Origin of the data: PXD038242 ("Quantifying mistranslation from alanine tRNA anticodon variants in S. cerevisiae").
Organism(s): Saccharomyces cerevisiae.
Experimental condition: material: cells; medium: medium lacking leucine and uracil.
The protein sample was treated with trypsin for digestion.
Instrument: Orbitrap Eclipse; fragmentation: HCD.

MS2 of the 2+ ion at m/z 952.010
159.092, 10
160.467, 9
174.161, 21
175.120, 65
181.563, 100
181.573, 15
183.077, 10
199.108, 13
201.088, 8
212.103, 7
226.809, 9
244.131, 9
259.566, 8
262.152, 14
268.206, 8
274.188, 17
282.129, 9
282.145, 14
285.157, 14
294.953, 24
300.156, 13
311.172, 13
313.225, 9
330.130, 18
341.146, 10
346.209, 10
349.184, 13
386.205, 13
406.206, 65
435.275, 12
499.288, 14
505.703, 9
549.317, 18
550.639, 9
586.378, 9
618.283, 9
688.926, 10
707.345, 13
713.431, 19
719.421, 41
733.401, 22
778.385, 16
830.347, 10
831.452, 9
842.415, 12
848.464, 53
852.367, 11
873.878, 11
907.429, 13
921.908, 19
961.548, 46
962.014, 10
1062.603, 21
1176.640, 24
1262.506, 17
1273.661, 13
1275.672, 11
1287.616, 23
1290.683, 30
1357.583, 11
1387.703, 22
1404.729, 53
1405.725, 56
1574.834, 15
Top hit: LSQK[+42.0106]NNNTIEGLNFIR (99%)
Modifications: acetylation on K4; Chemical formula: C82H135N25O27; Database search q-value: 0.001; Source protein: Protein HRI1 (HRI1, Q05905); Position in protein: 180-195; Species: Saccharomyces cerevisiae; Peptide ends: one end was not made by the enzyme; Order not shown by the fragments: L1-Q3, G11-L12, F14-I15
Fragment assignments:
175.120 y1
282.145 int(IEG-H2O)
285.157 int(GLN)
300.156 int(IEG)
311.172 b3-H2O
386.205 int(SQK[+42.0106])
435.275 y3
499.288 b4
549.317 y4
719.421 y6
848.464 y7
961.548 y8
1062.603 y9
1176.640 y10
1273.661 y11-NH3
1290.683 y11
1387.703 y12-NH3
1404.729 y12
1405.725 y12 isotope
1574.834 y13